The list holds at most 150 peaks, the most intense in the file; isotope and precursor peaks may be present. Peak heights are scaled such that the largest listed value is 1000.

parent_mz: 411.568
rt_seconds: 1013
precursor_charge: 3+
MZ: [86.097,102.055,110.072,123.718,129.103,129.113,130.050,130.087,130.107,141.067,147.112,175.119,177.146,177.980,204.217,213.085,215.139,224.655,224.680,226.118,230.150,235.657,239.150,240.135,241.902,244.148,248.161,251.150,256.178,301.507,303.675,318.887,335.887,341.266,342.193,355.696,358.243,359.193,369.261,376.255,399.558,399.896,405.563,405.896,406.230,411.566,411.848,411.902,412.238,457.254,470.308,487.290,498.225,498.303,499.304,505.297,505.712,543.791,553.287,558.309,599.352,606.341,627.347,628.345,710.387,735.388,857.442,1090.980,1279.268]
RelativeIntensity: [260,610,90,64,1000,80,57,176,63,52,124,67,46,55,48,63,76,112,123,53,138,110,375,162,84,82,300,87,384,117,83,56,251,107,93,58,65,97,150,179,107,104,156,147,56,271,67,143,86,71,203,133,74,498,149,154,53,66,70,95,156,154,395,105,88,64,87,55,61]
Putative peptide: VRIEETEKTK
Confidence: 0.99
Theoretical neutral mass: 1231.6772 Da
Explained intensity: 74%
Backbone bonds with an ion: 8 of 9
From protein: DNA-directed RNA polymerase subunit beta' (rpoC, A0ABY6I9X6)
Protein positions: 1048-1057
Organism: Streptomyces peucetius
Marked peaks: [(86.097, "imm L/I"), (102.055, "imm E"), (129.103, "y1-H2O"), (129.113, "imm R"), (130.087, "y1-NH3"), (147.112, "y1"), (230.150, "y2-H2O"), (239.150, "b2-NH3"), (244.148, "y4-H2O++"), (248.161, "y2"), (256.178, "b2"), (303.675, "y5++"), (341.266, "a3"), (355.696, "b6-H2O++"), (358.243, "y3-H2O"), (359.193, "y6-H2O++"), (369.261, "b3"), (376.255, "y3"), (405.563, "precursor-H2O+++"), (405.896, "precursor-H2O+++ iso1"), (406.230, "precursor-H2O+++ iso2"), (411.566, "precursor+++"), (411.902, "precursor+++ iso1"), (412.238, "precursor+++ iso2"), (470.308, "a4"), (487.290, "y4-H2O"), (498.303, "b4"), (499.304, "b4 iso1"), (505.297, "y4"), (543.791, "b9++"), (558.309, "y9-H2O++"), (599.352, "a5"), (606.341, "y5"), (627.347, "b5"), (628.345, "b5 iso1"), (710.387, "b6-H2O"), (735.388, "y6"), (857.442, "b7")]

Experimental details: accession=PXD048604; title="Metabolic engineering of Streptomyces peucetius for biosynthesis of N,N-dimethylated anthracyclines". organism=Streptomyces peucetius subsp. caesius. Enzyme: trypsin. Run on Q Exactive HF, fragmented with HCD.